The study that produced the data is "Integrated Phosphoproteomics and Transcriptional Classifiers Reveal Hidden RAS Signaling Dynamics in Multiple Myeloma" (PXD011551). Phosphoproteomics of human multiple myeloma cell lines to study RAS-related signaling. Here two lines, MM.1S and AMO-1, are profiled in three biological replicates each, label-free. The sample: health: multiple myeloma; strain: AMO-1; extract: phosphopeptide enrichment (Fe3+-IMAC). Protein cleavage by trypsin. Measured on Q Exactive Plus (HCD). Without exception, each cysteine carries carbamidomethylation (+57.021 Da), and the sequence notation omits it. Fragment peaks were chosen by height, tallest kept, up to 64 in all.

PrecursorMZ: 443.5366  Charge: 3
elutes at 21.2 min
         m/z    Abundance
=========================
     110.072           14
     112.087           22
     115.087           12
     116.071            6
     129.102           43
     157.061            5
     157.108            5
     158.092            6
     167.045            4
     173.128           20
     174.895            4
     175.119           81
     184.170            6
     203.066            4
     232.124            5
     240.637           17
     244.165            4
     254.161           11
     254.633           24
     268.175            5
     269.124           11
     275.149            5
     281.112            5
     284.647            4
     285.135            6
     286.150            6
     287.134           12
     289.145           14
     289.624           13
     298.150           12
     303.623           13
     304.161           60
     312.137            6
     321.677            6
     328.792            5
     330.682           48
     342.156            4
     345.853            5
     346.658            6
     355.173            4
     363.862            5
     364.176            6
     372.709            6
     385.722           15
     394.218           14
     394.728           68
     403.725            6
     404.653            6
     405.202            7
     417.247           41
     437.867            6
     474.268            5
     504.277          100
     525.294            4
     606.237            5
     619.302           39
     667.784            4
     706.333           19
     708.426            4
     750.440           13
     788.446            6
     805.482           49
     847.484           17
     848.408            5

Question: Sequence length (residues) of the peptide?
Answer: Number of residues: 11.

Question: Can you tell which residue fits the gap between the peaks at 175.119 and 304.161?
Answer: The residue mass of glutamate (E) is 129.043, which matches the gap of 129.042.

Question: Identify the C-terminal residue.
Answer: R (arginine).

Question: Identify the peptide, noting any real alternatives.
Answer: KRS[Phospho]GNSDSIER (99%)

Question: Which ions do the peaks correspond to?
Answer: 112.087 imm R-NH3 | 157.108 y1-H2O | 158.092 y1-NH3 | 175.119 y1 | 203.066 internal SD | 268.175 b2-NH3 | 286.150 y2-H2O | 287.134 y2-NH3 | 303.623 b5-NH3(2+) | 304.161 y2 | 312.137 b5(2+) | 364.176 b7-H3PO4(2+) | 404.653 b7-NH3(2+) | 417.247 y3 | 437.867 precursor-NH3(3+) | 504.277 y4 | 525.294 b5-H3PO4 | 606.237 b5-NH3 | 619.302 y5 | 706.333 y6

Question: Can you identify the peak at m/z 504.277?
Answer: The peak at m/z 504.277 is y4: the last 4 residues (SIER), charge 1+.

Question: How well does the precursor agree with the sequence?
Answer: A theoretical m/z of 443.5367 puts the error at -0.1 ppm.